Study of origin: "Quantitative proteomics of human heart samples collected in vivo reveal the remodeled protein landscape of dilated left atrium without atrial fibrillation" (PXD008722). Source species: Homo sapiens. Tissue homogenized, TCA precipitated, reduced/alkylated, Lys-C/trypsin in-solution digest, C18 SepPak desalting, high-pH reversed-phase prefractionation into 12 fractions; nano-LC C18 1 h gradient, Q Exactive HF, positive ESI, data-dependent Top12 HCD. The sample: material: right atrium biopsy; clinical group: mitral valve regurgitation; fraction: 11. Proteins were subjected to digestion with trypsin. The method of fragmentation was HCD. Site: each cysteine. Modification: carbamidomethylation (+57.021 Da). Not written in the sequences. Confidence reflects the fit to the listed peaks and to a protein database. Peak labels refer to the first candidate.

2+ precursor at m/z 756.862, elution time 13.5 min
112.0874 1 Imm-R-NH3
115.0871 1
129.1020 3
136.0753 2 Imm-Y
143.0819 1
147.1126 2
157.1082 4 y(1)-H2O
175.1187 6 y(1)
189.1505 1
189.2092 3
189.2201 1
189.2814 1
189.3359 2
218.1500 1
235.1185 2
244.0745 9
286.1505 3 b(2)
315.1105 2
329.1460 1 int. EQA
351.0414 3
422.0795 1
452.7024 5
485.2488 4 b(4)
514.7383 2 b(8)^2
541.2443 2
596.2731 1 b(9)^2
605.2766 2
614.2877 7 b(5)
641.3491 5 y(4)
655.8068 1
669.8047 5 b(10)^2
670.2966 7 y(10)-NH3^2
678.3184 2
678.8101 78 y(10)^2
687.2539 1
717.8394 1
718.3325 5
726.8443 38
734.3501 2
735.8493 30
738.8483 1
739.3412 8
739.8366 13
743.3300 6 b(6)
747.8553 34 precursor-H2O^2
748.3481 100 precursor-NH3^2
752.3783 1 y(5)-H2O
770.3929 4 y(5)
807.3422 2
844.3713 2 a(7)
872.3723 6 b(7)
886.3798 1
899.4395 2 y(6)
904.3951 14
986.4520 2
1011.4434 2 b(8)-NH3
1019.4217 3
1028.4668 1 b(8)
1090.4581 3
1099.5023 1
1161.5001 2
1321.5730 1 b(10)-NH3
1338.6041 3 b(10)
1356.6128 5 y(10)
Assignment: REQAEEERYFR (99%)
Elemental formula: C64H97N21O22; Monoisotopic mass: 1511.7117 Da; Bonds covered: 9 of 10; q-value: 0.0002; Organism: Homo sapiens; Neutral mass: 1511.709 Da; Order not fixed by the main ion series: Q3-A4